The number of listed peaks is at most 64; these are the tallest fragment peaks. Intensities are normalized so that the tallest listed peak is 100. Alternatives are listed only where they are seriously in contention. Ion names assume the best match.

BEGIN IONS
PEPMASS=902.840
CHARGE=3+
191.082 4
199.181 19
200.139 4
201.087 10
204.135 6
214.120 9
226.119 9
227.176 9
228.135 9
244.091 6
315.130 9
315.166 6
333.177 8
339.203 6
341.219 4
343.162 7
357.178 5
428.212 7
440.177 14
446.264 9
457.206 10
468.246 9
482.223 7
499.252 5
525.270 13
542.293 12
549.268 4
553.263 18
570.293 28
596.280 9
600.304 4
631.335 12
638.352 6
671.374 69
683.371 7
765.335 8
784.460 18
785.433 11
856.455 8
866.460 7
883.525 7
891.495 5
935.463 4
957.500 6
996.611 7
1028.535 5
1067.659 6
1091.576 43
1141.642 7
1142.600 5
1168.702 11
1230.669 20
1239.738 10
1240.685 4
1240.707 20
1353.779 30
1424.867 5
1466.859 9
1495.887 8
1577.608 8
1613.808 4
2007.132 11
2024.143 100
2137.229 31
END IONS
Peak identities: y_2 +GK at 204.135, y_3 +E at 333.177, y_4 +L at 446.264, y_6 +PQ at 671.374, y_7 +L at 784.460, y_8 +V at 883.525, y_9 +L at 996.611, y_10 +A at 1067.659, y_11 +T at 1168.702, y_12 +A at 1239.738, y_13 +K[+57.0215] at 1424.867, y_14 +A at 1495.887, y_20 at 2024.143, y_21 +I at 2137.229, b_3 +AAA at 214.120, b_4 +E at 343.162, b_5 +N at 457.206, b_6 +I at 570.293, b_7 +I at 683.371, y_3-H2O at 315.166, y_20-NH3 at 2007.132, b_5-NH3 at 440.177, b_6-NH3 at 553.263, a_6 at 542.293, int(II-CO) at 199.181, int(NI-CO) at 200.139, int(AE) at 201.087, int(PQ) at 226.119, int(II) at 227.176, int(NI) at 228.135, int(AEN) at 315.130, int(LPQ) at 339.203, int(NII) at 341.219, int(ENI) at 357.178, int(AENI) at 428.212, int(PQLE) at 468.246, int(PQLEG) at 525.270
Proposed peptide: AAAENIIPTTTGAAK[+57.0215]ATALVLPQLEGK (0.90)
Formula: C119H204N32O39; Bonds covered: 17 of 26; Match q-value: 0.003; Protein match: Glyceraldehyde-3-phosphate dehydrogenase 2 (gap2, A0ABY3Z951); Location: 201-227; Order not fixed by the main ion series: P8-A13, P22-Q23, G26-K27

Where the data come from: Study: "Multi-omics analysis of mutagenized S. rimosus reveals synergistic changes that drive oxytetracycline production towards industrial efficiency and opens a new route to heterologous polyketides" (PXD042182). This one is from Streptomyces rimosus subsp. rimosus. Sample details: material: cells. Peptides were produced with trypsin as the protease. For these measurements the instrument was Q Exactive HF. Peaks come from MaxQuant's processed lists, in which most multiply charged fragments are given as 1+.